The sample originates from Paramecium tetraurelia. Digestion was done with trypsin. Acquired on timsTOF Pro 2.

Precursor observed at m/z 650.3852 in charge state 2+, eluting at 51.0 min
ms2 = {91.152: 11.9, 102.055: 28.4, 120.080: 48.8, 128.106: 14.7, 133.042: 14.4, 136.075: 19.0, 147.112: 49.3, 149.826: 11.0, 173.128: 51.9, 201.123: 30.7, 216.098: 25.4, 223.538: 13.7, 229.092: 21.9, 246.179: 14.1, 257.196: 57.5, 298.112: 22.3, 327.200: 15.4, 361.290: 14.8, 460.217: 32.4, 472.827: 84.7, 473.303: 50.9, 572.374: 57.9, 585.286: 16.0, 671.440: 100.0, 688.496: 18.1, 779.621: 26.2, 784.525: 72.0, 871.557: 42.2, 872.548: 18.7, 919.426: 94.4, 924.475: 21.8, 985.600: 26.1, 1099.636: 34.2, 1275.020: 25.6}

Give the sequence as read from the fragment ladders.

The 2+ precursor at m/z 650.3852 corresponds to a neutral mass of 1298.756 Da.

y series, read from the C-terminus, starting from water plus a proton (19.018):
y1 147.112: +128.094 = K
y2 246.179: +99.067 = V
y4 473.303: +227.124 = possibly A + R, or L/I + N, or Q + V (order not shown)
y5 572.374: +99.071 = V
y6 671.440: +99.066 = V
y7 784.525: +113.085 = L/I
y8 871.557: +87.032 = S
y9 985.600: +114.043 = N
y10 1099.636: +114.036 = N
Taking the last y ion from MH+ leaves 200.13 = possibly L/I + S, or T + V (order not shown)

Result: <gap 200.13>NNSLVV<gap 227.124>VK, incomplete where a mass is shown. Each L may be isoleucine.

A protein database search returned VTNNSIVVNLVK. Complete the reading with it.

VT accounts for the 200.13 gap (calc. 200.116).
NL accounts for the 227.124 gap (calc. 227.127).
Calculated mass 1298.756 Da; observed 1298.756 Da.

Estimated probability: 99%
What each peak is:
m/z 147.112: y1
m/z 173.128: a2
m/z 201.123: b2
m/z 216.098: TN internal
m/z 229.092: NN internal
m/z 246.179: y2
m/z 327.200: VNL internal
m/z 473.303: y4
m/z 572.374: y5
m/z 671.440: y6
m/z 784.525: y7
m/z 871.557: y8
m/z 924.475: b9-NH3
m/z 985.600: y9
m/z 1099.636: y10